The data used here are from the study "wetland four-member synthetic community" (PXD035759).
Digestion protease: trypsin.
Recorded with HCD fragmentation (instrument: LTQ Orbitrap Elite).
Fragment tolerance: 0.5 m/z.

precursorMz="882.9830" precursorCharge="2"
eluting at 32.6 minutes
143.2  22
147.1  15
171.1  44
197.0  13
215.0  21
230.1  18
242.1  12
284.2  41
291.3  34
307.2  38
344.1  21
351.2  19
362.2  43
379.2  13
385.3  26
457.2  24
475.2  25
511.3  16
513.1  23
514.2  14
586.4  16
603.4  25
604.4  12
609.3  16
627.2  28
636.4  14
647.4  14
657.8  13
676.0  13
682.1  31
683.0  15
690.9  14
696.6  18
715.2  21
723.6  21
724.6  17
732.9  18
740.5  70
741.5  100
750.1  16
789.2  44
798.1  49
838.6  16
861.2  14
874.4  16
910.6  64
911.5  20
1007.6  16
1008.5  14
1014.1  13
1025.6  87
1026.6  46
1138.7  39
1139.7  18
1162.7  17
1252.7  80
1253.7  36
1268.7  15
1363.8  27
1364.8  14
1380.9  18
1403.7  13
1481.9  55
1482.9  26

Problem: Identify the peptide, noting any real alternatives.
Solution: AVITQNIDGLHQLAGSK (very strong, 99%)

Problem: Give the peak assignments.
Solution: 143.2 is a2, 147.1 is y1, 171.1 is b2, 284.2 is b3, 291.3 is y3, 362.2 is y4, 385.3 is b4, 475.2 is y5, 586.4 is y6-NH3, 603.4 is y6, 604.4 is y6 13C, 609.3 is b6-H2O, 682.1 is y13-H2O^2+, 690.9 is y13^2+, 740.5 is b7 or y7, 741.5 is y14^2+, 798.1 is y15^2+, 838.6 is y16-H2O^2+ or b8-NH3, 910.6 is y9, 911.5 is y9 13C, 1007.6 is b10-H2O, 1025.6 is y10, 1026.6 is y10 13C, 1138.7 is y11, 1139.7 is y11 13C, 1162.7 is b11, 1252.7 is y12, 1253.7 is y12 13C, 1380.9 is y13, 1403.7 is b13, 1481.9 is y14, 1482.9 is y14 13C

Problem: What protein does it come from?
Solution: NAD-dependent protein deacetylase (cobB, B8I377, Ruminiclostridium cellulolyticum), residues 99 to 115.

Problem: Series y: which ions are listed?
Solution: y1, y3, y4, y5, y6, y9, y10, y11, y12, y13, y14 and y15.